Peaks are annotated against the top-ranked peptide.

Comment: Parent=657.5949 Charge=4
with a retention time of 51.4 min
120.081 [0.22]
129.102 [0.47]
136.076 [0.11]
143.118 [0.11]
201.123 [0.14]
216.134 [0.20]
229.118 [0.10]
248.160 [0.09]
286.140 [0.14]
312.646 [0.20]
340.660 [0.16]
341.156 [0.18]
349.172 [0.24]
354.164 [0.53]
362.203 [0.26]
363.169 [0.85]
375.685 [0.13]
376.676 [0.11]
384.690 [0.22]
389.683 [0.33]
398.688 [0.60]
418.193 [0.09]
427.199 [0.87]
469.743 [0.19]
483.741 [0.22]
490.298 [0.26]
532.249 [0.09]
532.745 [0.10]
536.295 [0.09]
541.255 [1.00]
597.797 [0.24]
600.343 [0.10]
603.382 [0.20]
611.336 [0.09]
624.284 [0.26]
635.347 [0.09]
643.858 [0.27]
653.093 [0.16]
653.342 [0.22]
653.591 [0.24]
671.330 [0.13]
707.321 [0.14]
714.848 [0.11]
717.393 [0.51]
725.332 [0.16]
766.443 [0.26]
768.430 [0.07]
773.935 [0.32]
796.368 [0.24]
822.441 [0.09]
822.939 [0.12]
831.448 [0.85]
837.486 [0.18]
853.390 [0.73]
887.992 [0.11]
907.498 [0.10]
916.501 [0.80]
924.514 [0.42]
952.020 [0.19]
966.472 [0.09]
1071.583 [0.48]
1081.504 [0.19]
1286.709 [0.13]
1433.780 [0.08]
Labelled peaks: y2 +TK (248.160), y3 +N (362.203), y4 +K (490.298), y5 +I (603.382), y6 +Y (766.443), y7 +A (837.486), y8 +S (924.514), y9 +F (1071.583), y9^2 (536.295), y10^2 +K (600.343), y11 +S (1286.709), y11^2 (643.858), y12 +F (1433.780), y12^2 (717.393), y13^2 +I (773.935), y14^2 +D (831.448), y15^2 +I (887.992), y16^2 +G (916.501), y16^3 (611.336), y17^2 +A (952.020), b5 (624.284), b5^2 (312.646), b6 +T (725.332), b6^2 (363.169), b7 +A (796.368), b7^2 (398.688), b8 +G (853.390), b8^2 (427.199), b9 +I (966.472), b9^2 (483.741), b10 +D (1081.504), b10^2 (541.255), b11^2 +I (597.797), b12^2 +F (671.330), b13^2 +S (714.848), y1-H2O (129.102), y11-NH3^2 (635.347), y14-H2O^2 (822.441), y14-NH3^2 (822.939), b6-H2O (707.321), b6-H2O^2 (354.164), b7-H2O^2 (389.683), b8-H2O^2 (418.193), b10-H2O^2 (532.249), b10-NH3^2 (532.745), prec-H2O^4 (653.093), prec-NH3^4 (653.342), internal-ID-CO (201.123), internal-SK (216.134), internal-ID (229.118), internal-GID (286.140), imm. F (120.081), imm. Y (136.076), prec-NH3^4 iso1 (653.591)
Best candidate: HRESNTAGIDIFSKFSAYIKNTK, 99%
Modifications: none
Formula: C117H183N33O36
Precursor mass error: +0.1 ppm
Protein: Chloride intracellular channel protein 5 (CLIC5, Q9NZA1)
Protein positions: 267-289
Measured neutral mass: 2626.350 Da
Residues whose order the peaks leave open: H1-N5, T22-K23

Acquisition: Taxon: Homo sapiens. The digesting enzyme was trypsin. Fragmentation mode: HCD.